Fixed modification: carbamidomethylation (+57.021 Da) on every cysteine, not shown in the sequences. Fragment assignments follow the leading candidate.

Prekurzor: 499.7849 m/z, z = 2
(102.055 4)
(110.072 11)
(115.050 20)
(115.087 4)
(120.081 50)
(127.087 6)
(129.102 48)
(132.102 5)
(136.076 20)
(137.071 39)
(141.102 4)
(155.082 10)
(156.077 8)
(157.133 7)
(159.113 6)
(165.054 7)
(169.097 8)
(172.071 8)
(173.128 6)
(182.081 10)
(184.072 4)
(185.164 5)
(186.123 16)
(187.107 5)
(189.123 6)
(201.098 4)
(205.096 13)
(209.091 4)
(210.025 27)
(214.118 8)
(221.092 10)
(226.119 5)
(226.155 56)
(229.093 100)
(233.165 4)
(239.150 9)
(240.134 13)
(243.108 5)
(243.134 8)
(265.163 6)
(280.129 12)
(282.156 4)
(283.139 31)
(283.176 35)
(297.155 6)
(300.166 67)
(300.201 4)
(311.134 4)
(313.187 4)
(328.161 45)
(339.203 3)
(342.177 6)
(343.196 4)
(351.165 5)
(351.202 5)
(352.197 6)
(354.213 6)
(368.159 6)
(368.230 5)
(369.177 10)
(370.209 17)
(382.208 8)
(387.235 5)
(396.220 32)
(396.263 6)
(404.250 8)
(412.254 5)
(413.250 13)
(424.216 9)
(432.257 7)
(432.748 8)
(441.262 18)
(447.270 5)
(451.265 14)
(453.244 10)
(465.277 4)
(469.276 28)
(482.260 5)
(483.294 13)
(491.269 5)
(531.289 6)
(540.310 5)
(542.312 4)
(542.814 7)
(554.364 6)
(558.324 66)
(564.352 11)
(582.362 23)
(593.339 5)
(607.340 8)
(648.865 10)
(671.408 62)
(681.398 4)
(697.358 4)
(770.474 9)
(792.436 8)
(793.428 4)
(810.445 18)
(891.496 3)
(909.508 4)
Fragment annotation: 189.12 y2 +VA | 404.25 y4 +KS | 558.32 y6 +GP | 671.41 y7 +L | 770.47 y8 +V | 115.05 b2 +GG | 229.09 b3 +N | 328.16 b4 +V | 810.45 b9 | 909.51 b10 +V | 483.29 y5-H2O | 540.31 y6-H2O | 311.13 b4-NH3 | 424.22 b5-NH3 | 792.44 b9-H2O | 891.50 b10-H2O | 201.10 a3 | 300.17 a4 | 491.27 prec-NH3(2+) | 283.18 internal GPK | 313.19 internal PKS | 370.21 internal GPKS | 396.26 internal LGPK | 412.25 internal PKSV
ID: GGNVLGPKSVA
Confidence in the match: 99%
Other possibilities: none found
Mods: none
Precursor error: -0.4 ppm
Bonds covered: 7 of 10
Taxon: Homo sapiens
Observed mass: 997.555 Da
Cleavage: one end was not made by the enzyme
Residues whose order the peaks leave open: G6-P7, K8-S9

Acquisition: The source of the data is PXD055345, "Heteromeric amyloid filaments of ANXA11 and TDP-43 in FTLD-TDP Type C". Organism of origin: Homo sapiens. Recorded for this sample: material: prefrontal cortex, sarkosyl-insoluble filament extract; clinical group: FTLD-TDP type C; extract: sarkosyl-insoluble, chymotrypsin digest; fraction: 2. Digestion protease: chymotrypsin. Note that the data were acquired on Q Exactive Plus with HCD fragmentation.